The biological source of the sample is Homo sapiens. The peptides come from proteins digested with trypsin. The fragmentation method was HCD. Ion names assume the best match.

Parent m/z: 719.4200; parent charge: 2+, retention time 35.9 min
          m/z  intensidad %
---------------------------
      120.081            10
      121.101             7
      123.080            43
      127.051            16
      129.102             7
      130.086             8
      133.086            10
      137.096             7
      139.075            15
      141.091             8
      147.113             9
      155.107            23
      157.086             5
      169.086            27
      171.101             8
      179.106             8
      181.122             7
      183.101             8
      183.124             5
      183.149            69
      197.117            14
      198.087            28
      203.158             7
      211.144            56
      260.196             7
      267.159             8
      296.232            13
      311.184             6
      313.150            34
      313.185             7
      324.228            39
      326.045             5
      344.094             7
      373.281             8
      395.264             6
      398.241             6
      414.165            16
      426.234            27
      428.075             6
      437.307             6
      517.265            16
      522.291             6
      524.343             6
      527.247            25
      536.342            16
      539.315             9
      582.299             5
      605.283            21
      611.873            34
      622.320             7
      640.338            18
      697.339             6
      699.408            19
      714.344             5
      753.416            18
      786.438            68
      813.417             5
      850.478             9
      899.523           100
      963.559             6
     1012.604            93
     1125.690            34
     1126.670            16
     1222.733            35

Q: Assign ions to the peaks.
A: 147.11 y(1) +K, 260.20 y(2) +I, 373.28 y(3) +L, 536.34 y(4) +Y, 699.41 y(5) +Y, 786.44 y(6) +S, 899.52 y(7) +L, 1012.60 y(8) +L, 1125.69 y(9) +L, 1222.73 y(10) +P, 611.87 y(10)²⁺, 313.15 b(3) +[+43.0058]-TAP, 426.23 b(4) +L, 539.32 b(5) +L, 129.10 y(1)-H2O, 130.09 y(1)-NH3, 198.09 b(2)-H2O, 398.24 a(4), 183.15 internal PL-CO, 211.14 internal PL, 324.23 internal PLL, 395.26 internal APLL, 414.17 internal SYY, 524.34 internal PLLLS, 527.25 internal LSYY

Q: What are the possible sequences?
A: [+43.0058]-TAPLLLSYYLIK (very high)

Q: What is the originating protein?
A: Nuclear pore complex protein Nup160 (NUP160, Q12769), residues 766 to 777.

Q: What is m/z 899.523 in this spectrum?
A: The annotation at m/z 899.523 is y(7), which stands for the last 7 residues (LSYYLIK), charge 1+.

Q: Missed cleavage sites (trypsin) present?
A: Missed sites: 0.